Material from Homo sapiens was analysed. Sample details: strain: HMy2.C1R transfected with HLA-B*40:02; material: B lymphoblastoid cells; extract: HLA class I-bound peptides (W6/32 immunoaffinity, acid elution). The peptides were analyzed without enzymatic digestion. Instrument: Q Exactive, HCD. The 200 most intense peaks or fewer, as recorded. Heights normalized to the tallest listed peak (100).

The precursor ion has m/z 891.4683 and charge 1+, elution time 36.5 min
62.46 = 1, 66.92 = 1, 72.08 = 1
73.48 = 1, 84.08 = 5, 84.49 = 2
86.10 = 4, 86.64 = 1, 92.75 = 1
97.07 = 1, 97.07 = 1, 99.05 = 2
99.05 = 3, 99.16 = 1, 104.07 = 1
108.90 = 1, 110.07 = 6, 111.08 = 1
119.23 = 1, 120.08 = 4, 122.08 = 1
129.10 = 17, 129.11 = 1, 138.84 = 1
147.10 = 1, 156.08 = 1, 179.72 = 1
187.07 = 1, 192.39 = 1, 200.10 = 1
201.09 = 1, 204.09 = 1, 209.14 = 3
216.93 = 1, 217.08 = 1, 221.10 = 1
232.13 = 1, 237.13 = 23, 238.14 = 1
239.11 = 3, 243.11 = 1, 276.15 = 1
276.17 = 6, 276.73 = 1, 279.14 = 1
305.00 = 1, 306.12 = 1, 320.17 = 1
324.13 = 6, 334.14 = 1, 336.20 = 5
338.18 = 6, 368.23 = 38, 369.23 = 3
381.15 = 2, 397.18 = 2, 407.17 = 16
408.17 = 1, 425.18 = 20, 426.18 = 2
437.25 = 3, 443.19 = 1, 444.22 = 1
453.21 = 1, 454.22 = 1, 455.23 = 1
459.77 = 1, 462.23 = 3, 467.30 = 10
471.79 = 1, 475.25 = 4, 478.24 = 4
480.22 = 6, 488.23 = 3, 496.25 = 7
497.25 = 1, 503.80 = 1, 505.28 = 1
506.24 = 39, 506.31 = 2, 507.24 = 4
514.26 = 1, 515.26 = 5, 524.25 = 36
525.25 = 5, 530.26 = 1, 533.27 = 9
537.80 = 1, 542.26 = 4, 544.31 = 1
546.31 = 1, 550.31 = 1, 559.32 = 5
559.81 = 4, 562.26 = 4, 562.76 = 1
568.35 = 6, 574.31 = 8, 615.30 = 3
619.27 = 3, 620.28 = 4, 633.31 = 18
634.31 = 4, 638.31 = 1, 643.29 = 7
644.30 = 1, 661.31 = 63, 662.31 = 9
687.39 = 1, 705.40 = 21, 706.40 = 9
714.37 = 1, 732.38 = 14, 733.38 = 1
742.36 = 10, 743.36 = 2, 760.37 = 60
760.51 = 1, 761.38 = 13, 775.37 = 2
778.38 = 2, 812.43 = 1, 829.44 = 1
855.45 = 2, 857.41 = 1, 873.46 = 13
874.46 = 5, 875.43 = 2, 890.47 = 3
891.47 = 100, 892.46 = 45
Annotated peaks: p (891.47) | b6 (661.31) | b7 (760.37) | p isotope (892.46) | b5-18 (506.24) | y3 (368.23) | b5 (524.25) | internal VH (237.13) | y6 (705.40) | b4 (425.18) | a6 (633.31) | b4-18 (407.17) | a7 (732.38) | b7 isotope (761.38) | p-18 (873.46) | b7-18 (742.36) | y4 (467.30) | b6 isotope (662.31) | b6-18 (643.29) | a5 (496.25) | y5 (568.35) | imm H (110.07) | internal HTV (338.18) | b3 (324.13) | internal VHV (336.20) | p-18 isotope (874.46) | b5 isotope (525.25) | b5-18 isotope (507.24) | internal HTVH (475.25) | imm L/I (86.10) | a6 isotope (634.31) | internal VH-28 (209.14) | internal TVHV (437.25) | y3 isotope (369.23) | internal HT (239.11) | b7-18 isotope (743.36) | a4 (397.18) | b4 isotope (426.18) | internal HT-18 (221.10) | y6-18 (687.39) | internal DHTV (453.21) | b6-18 isotope (644.30) | internal VH isotope (238.14) | imm V (72.08) | b4-18 isotope (408.17) | a7 isotope (733.38) | b2 (187.07) | internal HTV-18 (320.17) | imm H isotope (111.08)
Plausible peptides: {"ADHTVHVL": 0.99}
Molecular formula: C39H62N12O12
Theoretical neutral mass: 890.4610 Da
Neutral mass: 890.461 Da
Residues whose order the peaks leave open: A1-D2